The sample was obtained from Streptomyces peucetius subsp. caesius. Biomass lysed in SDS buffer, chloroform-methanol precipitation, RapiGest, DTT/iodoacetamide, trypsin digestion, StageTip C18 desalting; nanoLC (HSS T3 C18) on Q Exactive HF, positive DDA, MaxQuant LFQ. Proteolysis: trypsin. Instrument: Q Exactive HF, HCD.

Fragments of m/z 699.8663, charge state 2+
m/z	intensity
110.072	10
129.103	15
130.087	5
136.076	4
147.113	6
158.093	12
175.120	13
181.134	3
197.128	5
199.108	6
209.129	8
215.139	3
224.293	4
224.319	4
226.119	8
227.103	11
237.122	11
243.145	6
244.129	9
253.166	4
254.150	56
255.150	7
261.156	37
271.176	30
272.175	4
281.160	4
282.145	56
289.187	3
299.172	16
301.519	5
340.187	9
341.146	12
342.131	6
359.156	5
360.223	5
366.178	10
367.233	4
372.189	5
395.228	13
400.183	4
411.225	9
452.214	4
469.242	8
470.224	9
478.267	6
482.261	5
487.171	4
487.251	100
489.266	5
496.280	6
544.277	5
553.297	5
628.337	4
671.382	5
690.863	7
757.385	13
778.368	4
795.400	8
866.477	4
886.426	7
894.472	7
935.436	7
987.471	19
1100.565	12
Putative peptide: (+57.02)-QLITEGGGVPENK
Probability: 0.30
Fragment assignments:
110.072	10	unassigned
129.103	15	y1-H2O
130.087	5	y1-NH3
136.076	4	unassigned
147.113	6	y1
158.093	12	a1
175.120	13	unassigned
181.134	3	unassigned
197.128	5	internal-VP
199.108	6	internal-PE-CO
209.129	8	unassigned
215.139	3	internal-IT
224.293	4	unassigned
224.319	4	unassigned
226.119	8	unassigned
227.103	11	internal-PE
237.122	11	unassigned
243.145	6	y2-H2O
244.129	9	y2-NH3
253.166	4	unassigned
254.150	56	internal-GVP
255.150	7	unassigned
261.156	37	y2
271.176	30	a2
272.175	4	unassigned
281.160	4	b2-H2O
282.145	56	b2-NH3
289.187	3	unassigned
299.172	16	b2
301.519	5	unassigned
340.187	9	unassigned
341.146	12	internal-PEN
342.131	6	unassigned
359.156	5	unassigned
360.223	5	unassigned
366.178	10	unassigned
367.233	4	unassigned
372.189	5	y3-H2O
395.228	13	b3-NH3
400.183	4	unassigned
411.225	9	unassigned
452.214	4	unassigned
469.242	8	y4-H2O
470.224	9	y4-NH3
478.267	6	unassigned
482.261	5	unassigned
487.171	4	unassigned
487.251	100	y4
489.266	5	unassigned
496.280	6	b4-NH3
544.277	5	unassigned
553.297	5	unassigned
628.337	4	unassigned
671.382	5	unassigned
690.863	7	p-H2O++
757.385	13	y8
778.368	4	unassigned
795.400	8	b8-H2O
866.477	4	unassigned
886.426	7	y9
894.472	7	b9-H2O
935.436	7	unassigned
987.471	19	y10
1100.565	12	y11